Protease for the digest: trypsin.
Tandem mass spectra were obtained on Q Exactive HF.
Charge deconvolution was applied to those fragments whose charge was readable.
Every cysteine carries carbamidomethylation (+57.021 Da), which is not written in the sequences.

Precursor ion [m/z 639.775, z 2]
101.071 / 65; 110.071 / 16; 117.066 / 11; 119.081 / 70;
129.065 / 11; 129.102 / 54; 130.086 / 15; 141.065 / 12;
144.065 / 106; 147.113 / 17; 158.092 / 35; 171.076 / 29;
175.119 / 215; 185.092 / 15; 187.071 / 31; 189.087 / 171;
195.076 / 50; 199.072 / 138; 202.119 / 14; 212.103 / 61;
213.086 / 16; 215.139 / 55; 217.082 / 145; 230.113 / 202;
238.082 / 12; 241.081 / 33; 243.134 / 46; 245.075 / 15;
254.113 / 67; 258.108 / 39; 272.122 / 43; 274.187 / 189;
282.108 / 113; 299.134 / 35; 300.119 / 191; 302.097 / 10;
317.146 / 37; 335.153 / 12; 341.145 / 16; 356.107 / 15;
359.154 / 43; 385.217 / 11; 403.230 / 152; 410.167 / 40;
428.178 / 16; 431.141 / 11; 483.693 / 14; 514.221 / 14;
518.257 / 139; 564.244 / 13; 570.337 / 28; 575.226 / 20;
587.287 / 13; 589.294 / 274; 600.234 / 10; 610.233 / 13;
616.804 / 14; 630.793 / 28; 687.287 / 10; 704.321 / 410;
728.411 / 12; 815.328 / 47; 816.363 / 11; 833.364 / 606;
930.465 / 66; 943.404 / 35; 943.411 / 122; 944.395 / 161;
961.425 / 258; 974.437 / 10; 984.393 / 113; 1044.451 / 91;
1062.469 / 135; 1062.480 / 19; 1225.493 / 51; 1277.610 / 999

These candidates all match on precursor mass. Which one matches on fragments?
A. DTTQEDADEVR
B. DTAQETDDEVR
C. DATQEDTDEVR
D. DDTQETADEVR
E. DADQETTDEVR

Candidate A.

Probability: 0.99
Ions assigned: Q immonium = 101.07, y1-NH3+ = 158.09, y1+ = 175.12, DA internal = 187.07, a2+ = 189.09, b2-H2O+ = 199.07, TQ-CO internal = 202.12, TQ-H2O internal = 212.10, b2+ = 217.08, TQ internal = 230.11, ED internal = 245.08, QE internal = 258.11, y2+ = 274.19, b3-H2O+ = 300.12, DAD internal = 302.10, TQE-H2O internal = 341.15, TQE internal = 359.15, y3-H2O+ = 385.22, y3+ = 403.23, b4-H2O+ = 428.18, EDAD internal = 431.14, y4+ = 518.26, b5+ = 575.23, y5+ = 589.29, y6+ = 704.32, y7+ = 833.36, y8-H2O+ = 943.41, y8-NH3+ = 944.40, y8+ = 961.43, y9-H2O+ = 1044.45, y9+ = 1062.47